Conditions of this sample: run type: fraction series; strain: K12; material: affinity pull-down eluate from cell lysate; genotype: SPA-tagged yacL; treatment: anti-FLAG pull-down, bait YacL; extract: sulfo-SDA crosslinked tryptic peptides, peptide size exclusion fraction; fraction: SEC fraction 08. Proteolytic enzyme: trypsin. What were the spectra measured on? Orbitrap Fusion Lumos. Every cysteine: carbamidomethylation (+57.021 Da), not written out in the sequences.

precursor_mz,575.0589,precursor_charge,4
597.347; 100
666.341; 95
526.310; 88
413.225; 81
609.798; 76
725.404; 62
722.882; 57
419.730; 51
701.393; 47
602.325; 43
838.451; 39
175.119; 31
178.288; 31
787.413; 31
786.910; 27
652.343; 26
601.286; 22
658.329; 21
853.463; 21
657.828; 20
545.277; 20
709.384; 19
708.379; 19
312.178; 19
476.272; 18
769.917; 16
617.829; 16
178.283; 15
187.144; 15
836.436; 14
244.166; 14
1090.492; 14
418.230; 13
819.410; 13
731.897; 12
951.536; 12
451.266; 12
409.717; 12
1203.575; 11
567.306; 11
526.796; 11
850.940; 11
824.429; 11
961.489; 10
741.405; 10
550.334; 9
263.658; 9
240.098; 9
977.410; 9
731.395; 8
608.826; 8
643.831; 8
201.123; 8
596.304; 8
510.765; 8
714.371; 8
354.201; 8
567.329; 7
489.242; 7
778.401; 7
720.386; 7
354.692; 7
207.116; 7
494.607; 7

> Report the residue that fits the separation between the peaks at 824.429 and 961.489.
Between the peaks lies a gap of 137.060, matching histidine (H), for which the residue mass is 137.059.

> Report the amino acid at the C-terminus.
Arginine [R].

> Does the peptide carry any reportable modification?
No modifications to list.

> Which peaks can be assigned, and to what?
{"y1 +R": 175.119, "y2 +H": 312.178, "y3 +T": 413.225, "y3(2+)": 207.116, "y4 +L": 526.310, "y4(2+)": 263.658, "y5 +A": 597.347, "y6 +Q": 725.404, "y7 +Q": 853.463, "b7": 824.429, "b8 +H": 961.489, "b9(2+) +Q": 545.277, "b10(2+) +E": 609.798, "b11(2+) +L": 666.341, "b12(2+) +L": 722.882, "b13(2+) +Q": 786.910, "b14(2+) +Q": 850.940, "b18(3+)": 708.379, "y6-H2O(2+)": 354.201, "y6-NH3(2+)": 354.692, "y7-NH3": 836.436, "y7-H2O(2+)": 418.230, "b10-NH3(2+)": 601.286, "b11-NH3(2+)": 657.828, "b12-NH3(2+)": 714.371, "b13-NH3(2+)": 778.401, "b11-NH3(2+)+i": 658.329, "b13(2+)+i": 787.413}

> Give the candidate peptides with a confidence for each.
KLGYTFNHQELLQQALTHR - 0.99

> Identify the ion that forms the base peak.
That peak, m/z 597.347, is y5: the last 5 residues (ALTHR), charge 1+.

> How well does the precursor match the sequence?
Theoretical m/z 575.0592; mass error -0.5 ppm.